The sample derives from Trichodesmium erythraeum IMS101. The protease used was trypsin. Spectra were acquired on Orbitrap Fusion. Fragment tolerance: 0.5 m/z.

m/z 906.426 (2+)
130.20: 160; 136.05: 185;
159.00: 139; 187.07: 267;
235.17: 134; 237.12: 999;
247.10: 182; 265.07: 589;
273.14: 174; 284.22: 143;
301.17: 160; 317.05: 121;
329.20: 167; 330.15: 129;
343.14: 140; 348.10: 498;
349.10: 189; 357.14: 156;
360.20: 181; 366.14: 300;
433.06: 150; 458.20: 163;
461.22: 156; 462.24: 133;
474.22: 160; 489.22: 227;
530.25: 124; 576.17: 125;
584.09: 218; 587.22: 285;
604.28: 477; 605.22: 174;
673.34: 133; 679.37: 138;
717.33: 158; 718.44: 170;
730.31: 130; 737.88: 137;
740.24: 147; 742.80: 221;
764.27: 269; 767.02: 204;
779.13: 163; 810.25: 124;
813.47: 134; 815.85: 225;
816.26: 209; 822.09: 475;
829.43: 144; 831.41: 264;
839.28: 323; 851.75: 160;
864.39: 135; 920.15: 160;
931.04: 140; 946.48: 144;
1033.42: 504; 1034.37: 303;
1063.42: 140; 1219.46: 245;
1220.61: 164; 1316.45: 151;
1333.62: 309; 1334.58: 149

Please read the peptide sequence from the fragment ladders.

The neutral mass of the precursor (m/z 906.426, 2+) is 1810.837 Da.

Stepping through the y ions from the C-terminus, beginning from water plus a proton (19.018):
y(n) 360.20: +341.18 = an unassigned stretch
y(n) 489.22: +129.02 = E
y(n) 604.28: +115.06 = D
y(n) 717.33: +113.05 = L/I
y(n) 831.41: +114.08 = N
y(n) 946.48: +115.07 = D
y(n) 1033.42: +86.94 = S
y(n) 1219.46: +186.04 = W
y(n) 1333.62: +114.16 = N
Remainder from the last y ion to MH+: 478.22 = an unassigned stretch

Series: b; read from: N-terminus; start: a proton (1.007):
b2 265.07: +264.06 = possibly T + Y
b3 366.14: +101.07 = T

The complement of y 1333.62 lies 113.09 from b 366.14: L/I

The steps fix [264.06 Da]TLNWSDNLDE[341.18 Da], where a mass stands for residues that they leave open. Any L could be I.

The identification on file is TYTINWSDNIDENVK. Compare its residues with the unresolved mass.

The gap of 264.06 is TY, calculated 264.111.
The gap of 341.18 is NVK, calculated 341.206.
The whole peptide comes to 1810.837 Da, against 1810.837 measured.

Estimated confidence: 99%
Peak annotations: {"imm. Y": 136.05, "imm. W": 159.00, "a2": 237.12, "b2-H2O": 247.10, "b2": 265.07, "y3-NH3": 343.14, "b3-H2O": 348.10, "y3": 360.20, "b3": 366.14, "b4-H2O": 461.22, "y4": 489.22, "b5-NH3": 576.17, "y5-NH3": 587.22, "y5": 604.28, "y5+i": 605.22, "y6": 717.33, "y7": 831.41, "y8": 946.48, "y9": 1033.42, "y9+i": 1034.37, "y10": 1219.46, "y10+i": 1220.61, "y11": 1333.62, "y11+i": 1334.58}